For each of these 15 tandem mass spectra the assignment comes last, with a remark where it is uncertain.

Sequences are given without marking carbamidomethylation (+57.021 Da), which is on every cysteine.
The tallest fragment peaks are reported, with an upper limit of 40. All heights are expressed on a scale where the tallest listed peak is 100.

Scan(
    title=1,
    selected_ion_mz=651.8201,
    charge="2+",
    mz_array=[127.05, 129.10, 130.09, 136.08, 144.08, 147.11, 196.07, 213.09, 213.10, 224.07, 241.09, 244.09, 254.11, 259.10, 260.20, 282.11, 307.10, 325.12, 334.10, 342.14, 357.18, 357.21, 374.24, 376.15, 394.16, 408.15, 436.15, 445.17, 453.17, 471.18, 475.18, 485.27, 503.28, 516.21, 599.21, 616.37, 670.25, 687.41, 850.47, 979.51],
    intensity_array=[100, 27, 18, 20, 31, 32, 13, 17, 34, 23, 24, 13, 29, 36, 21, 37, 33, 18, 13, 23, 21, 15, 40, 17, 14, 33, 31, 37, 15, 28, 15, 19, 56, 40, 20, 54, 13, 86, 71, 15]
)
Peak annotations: none made
Proposed peptide: no reliable match

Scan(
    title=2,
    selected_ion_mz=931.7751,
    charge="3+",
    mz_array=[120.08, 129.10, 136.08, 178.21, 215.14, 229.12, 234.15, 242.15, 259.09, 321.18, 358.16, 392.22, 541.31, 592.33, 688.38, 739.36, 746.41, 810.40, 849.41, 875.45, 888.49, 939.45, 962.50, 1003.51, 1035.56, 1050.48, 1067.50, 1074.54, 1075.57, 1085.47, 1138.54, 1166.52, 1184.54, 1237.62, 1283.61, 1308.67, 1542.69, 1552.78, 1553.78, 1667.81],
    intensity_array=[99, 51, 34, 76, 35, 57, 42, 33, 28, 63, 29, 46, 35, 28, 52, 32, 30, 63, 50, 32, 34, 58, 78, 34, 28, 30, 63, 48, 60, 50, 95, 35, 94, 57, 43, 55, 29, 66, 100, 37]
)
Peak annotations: none made
Proposed peptide: none found

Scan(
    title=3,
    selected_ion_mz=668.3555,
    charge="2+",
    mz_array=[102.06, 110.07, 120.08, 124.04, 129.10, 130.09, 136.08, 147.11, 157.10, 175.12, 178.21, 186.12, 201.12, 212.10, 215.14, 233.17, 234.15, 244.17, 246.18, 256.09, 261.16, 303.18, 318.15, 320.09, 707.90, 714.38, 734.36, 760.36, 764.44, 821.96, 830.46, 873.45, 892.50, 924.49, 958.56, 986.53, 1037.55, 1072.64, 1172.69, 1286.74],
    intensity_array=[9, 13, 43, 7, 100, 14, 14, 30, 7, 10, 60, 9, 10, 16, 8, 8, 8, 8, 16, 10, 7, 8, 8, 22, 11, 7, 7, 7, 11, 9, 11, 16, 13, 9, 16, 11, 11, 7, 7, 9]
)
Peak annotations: none made
Proposed peptide: not identified

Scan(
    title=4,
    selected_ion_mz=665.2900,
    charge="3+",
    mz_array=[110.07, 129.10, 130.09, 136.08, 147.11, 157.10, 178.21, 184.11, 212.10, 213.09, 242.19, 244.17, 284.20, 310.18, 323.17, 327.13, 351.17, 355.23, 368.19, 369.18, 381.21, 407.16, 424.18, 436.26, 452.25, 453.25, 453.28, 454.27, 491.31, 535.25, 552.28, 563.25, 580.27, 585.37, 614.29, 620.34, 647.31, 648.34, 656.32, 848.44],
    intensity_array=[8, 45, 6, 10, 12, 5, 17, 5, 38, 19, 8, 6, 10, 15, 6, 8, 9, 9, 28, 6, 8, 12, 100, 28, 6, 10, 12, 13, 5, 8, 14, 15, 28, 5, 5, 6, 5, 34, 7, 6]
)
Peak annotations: none made
Proposed peptide: no reliable match

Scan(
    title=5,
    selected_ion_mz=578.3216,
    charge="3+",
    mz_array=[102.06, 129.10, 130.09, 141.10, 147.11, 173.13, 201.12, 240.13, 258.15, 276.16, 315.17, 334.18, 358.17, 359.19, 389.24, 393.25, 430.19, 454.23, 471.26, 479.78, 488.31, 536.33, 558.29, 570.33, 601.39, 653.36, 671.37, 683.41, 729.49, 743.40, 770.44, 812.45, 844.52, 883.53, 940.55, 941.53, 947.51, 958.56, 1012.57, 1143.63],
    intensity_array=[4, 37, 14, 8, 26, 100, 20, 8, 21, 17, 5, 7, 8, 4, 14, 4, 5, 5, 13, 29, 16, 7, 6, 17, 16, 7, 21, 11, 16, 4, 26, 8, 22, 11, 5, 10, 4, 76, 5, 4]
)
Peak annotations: none made
Proposed peptide: no reliable match

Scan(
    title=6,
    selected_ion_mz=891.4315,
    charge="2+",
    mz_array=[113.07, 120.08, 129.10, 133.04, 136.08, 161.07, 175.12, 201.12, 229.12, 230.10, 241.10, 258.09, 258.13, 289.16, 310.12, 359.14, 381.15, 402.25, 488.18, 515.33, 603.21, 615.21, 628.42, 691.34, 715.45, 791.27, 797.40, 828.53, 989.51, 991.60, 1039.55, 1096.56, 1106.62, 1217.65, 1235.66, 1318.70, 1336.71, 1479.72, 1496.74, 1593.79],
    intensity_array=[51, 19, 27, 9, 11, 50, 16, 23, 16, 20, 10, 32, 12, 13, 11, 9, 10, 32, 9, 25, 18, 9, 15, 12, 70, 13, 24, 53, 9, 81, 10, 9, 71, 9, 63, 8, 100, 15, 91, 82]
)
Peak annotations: none made
Proposed peptide: unidentified

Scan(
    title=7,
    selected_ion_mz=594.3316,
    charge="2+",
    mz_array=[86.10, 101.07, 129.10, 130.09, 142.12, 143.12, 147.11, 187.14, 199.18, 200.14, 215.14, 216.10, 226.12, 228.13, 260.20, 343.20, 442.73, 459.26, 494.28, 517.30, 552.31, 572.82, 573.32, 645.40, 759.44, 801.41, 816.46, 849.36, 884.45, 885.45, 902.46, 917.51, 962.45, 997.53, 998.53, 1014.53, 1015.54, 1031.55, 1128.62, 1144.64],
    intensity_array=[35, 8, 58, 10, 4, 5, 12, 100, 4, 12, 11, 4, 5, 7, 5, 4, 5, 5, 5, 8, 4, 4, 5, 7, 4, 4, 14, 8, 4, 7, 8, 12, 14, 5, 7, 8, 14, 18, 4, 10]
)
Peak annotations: 147.11 is y1 +K; 260.20 is y2 +I; 517.30 is y4 +EQ; 645.40 is y5 +K; 759.44 is y6 +N; 816.46 is y7 +G; 917.51 is y8 +T; 459.26 is y8²⁺; 1031.55 is y9 +N; 129.10 is y1-H2O; 130.09 is y1-NH3; 1014.53 is y9-NH3; 343.20 is a3; 86.10 is imm. L/I; 101.07 is imm. Q; 1015.54 is y9-NH3+i
Proposed peptide: (ac)-INTGNKEQIK with an M+1 precursor
P(correct): 0.90

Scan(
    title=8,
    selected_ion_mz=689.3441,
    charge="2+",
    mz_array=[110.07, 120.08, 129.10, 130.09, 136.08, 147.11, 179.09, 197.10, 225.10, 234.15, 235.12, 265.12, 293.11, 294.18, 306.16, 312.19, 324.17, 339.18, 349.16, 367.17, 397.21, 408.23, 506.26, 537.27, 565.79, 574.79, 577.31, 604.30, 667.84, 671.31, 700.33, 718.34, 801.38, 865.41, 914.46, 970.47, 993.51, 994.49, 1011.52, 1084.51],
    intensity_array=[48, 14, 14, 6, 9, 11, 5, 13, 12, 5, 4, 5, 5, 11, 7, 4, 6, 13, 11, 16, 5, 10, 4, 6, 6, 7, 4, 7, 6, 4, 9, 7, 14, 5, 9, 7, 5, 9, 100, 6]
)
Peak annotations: 147.11 is y1 +K; 294.18 is y2 +F; 408.23 is y3 +N; 537.27 is y4 +E; 700.33 is y5 +Y; 801.38 is y6 +T; 914.46 is y7 +L; 1011.52 is y8 +P; 506.26 is y8²⁺; 574.79 is y9²⁺ +H; 129.10 is y1-H2O; 130.09 is y1-NH3; 993.51 is y8-H2O; 994.49 is y8-NH3; 565.79 is y9-H2O²⁺; 197.10 is internal-SH-CO; 225.10 is internal-SH; 235.12 is internal-HP; 265.12 is internal-TY; 293.11 is internal-YE; 312.19 is internal-PLT; 604.30 is internal-PLTYE; 718.34 is internal-PLTYEN; 110.07 is imm. H; 120.08 is imm. F; 136.08 is imm. Y
Proposed peptide: (ac)-VSHPLTYENFK with an M+1 precursor
P(correct): 0.90

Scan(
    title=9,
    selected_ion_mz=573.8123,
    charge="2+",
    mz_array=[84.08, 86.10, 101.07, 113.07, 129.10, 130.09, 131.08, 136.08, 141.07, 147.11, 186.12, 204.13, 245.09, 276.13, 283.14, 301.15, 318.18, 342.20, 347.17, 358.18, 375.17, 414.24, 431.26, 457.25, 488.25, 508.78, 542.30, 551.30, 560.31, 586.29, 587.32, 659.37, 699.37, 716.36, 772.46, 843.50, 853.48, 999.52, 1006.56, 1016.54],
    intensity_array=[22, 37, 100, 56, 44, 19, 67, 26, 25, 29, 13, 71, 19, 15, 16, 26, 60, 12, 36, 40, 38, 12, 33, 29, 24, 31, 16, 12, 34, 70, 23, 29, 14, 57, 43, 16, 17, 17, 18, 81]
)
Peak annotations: none made
Proposed peptide: unassigned

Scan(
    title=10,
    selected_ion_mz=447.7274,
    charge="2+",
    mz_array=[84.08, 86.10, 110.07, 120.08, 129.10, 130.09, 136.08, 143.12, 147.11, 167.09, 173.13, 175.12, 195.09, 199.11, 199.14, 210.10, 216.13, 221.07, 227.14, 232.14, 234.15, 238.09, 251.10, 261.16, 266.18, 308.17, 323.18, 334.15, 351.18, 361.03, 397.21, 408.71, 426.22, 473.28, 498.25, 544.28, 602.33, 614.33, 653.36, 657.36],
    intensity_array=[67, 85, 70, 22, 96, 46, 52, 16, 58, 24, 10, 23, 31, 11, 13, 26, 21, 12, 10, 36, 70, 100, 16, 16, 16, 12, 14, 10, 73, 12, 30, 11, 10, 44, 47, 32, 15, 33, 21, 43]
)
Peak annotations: 147.11 is y1 +K; 234.15 is y2 +S; 397.21 is y3 +Y; 544.28 is y4 +F; 657.36 is y5 +L; 129.10 is y1-H2O; 130.09 is y1-NH3; 216.13 is y2-H2O; 84.08 is imm. K-NH3; 86.10 is imm. L/I; 110.07 is imm. H; 120.08 is imm. F; 136.08 is imm. Y
Proposed peptide: (ac)-GHLFYSK with an M+1 precursor
P(correct): 0.90

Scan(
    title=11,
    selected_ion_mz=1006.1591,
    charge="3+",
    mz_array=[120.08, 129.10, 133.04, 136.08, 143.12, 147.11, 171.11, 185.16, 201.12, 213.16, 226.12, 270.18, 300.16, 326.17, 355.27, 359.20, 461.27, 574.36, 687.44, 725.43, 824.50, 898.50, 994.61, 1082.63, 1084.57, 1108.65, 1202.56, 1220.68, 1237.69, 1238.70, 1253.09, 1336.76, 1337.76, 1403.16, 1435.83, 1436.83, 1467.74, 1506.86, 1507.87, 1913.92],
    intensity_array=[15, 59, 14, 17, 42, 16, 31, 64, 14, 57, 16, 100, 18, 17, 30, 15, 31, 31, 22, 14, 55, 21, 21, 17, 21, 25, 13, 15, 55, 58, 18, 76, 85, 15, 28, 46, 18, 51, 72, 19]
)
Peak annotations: 147.11 is y1 +K; 461.27 is y4 +SNI; 574.36 is y5 +L; 687.44 is y6 +I; 824.50 is y7 +H; 994.61 is y9 +GI; 1108.65 is y10 +N; 1237.69 is y11 +E; 1336.76 is y12 +V; 1435.83 is y13 +V; 1506.86 is y14 +A; 213.16 is b2 +VL; 270.18 is b3 +G; 129.10 is y1-H2O; 1220.68 is y11-NH3; 185.16 is a2; 143.12 is internal-LG-CO; 171.11 is internal-LG; 201.12 is internal-LS; 300.16 is internal-GIE; 133.04 is imm. C(cam); 1238.70 is y11+i; 1337.76 is y12+i; 1436.83 is y13+i; 1507.87 is y14+i
Proposed peptide: VLGIETSCDDCCVAVVENGIHILSNIK with an M+1 precursor
P(correct): 0.98

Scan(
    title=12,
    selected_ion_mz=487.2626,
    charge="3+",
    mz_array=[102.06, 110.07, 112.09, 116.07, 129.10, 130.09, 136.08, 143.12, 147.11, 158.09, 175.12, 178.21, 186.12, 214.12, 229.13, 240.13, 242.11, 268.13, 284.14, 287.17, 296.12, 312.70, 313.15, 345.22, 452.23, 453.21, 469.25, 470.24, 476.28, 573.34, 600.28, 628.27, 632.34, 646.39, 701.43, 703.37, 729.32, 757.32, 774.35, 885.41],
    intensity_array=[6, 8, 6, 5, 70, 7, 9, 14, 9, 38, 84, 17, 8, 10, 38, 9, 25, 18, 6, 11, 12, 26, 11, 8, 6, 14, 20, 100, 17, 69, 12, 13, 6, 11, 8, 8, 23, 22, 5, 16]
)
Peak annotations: none made
Proposed peptide: none found

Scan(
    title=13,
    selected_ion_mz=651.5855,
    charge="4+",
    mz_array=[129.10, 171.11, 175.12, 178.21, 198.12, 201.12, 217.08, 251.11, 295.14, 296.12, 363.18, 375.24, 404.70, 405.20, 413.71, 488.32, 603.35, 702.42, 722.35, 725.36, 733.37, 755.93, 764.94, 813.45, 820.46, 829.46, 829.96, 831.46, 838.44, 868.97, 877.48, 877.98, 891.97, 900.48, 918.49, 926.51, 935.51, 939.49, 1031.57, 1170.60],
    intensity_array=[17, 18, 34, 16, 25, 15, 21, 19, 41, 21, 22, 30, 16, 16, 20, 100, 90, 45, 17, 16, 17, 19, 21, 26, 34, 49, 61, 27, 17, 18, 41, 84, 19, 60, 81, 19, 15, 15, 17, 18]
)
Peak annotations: none made
Proposed peptide: unidentified

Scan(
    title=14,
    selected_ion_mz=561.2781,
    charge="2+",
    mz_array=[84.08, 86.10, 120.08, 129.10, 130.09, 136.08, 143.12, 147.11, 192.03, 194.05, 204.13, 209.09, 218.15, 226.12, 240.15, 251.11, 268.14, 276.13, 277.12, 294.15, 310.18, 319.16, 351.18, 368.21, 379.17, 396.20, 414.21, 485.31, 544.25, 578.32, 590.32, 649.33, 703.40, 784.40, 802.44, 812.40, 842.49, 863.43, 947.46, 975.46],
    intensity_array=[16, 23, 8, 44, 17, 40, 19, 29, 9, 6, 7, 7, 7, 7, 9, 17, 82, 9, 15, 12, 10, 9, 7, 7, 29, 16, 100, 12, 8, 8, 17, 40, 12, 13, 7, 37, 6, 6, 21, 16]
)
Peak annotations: none made
Proposed peptide: unidentified

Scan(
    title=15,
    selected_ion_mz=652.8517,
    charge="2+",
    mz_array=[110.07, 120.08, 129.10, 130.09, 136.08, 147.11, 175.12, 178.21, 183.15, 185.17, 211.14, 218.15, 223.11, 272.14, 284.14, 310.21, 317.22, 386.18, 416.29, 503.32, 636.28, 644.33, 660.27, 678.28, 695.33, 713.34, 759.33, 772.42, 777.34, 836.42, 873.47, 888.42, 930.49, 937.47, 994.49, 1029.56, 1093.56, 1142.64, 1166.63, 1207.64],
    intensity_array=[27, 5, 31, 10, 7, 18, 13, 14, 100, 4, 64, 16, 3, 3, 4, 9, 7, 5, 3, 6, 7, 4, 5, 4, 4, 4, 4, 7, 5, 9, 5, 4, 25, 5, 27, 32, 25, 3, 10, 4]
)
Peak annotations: 147.11 is y1 +K; 218.15 is y2 +A; 317.22 is y3 +V; 416.29 is y4 +V; 503.32 is y5 +S; 836.42 is y8 +GM(ox)E; 937.47 is y9 +T; 994.49 is y10 +G; 1093.56 is y11 +V; 211.14 is b2 +PI; 310.21 is b3 +V; 888.42 is b9; 129.10 is y1-H2O; 130.09 is y1-NH3; 772.42 is y8-CH4SO; 873.47 is y9-CH4SO; 930.49 is y10-CH4SO; 1029.56 is y11-CH4SO; 1142.64 is y12-CH4SO; 183.15 is a2
Proposed peptide: PIVGTGM(ox)ESVVAK with an M+1 precursor
P(correct): 0.99

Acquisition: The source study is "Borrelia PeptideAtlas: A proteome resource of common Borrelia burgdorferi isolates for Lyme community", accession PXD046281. Sample species: Borreliella burgdorferi.